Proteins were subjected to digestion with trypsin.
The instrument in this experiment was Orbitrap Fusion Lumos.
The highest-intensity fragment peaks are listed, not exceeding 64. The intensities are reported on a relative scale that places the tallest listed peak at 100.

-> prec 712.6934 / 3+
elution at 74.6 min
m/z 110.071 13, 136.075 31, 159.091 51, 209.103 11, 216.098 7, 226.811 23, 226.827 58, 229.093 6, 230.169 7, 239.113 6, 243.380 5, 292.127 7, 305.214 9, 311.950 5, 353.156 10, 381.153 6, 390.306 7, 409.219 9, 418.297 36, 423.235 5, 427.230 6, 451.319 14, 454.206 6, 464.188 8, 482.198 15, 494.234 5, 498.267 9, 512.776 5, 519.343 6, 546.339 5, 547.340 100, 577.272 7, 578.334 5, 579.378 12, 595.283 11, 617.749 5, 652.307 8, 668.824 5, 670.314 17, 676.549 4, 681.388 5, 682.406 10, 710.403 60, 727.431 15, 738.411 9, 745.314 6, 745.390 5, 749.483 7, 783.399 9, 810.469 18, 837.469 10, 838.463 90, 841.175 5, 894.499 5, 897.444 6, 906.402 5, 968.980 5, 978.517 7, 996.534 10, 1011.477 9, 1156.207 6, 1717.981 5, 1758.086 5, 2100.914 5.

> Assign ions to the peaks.
- y4, 427.230
- y5, 498.267
- y7, 670.314
- y8, 783.399
- y9, 897.444
- y10, 1011.477
- b1, 418.297
- b2, 547.340
- b3, 710.403
- b4, 838.463
- y4-H2O, 409.219
- y6-H2O, 595.283
- y7-H2O, 652.307
- a1, 390.306
- a2, 519.343
- a3, 682.406
- a4, 810.469
- internal AH, 209.103
- internal TN, 216.098
- internal NN, 229.093
- internal HT, 239.113
- internal YQ, 292.127
- internal GDAH, 381.153
- internal AHTI, 423.235
- imm(H), 110.071
- imm(Y), 136.075
- imm(W), 159.091
- whole tag, 305.214

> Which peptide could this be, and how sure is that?
(+304.21)-LEYQWTNNIGDAHTIG [0.99]

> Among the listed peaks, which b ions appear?
b1, b2, b3 and b4.

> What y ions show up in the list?
y4, y5, y7, y8, y9 and y10.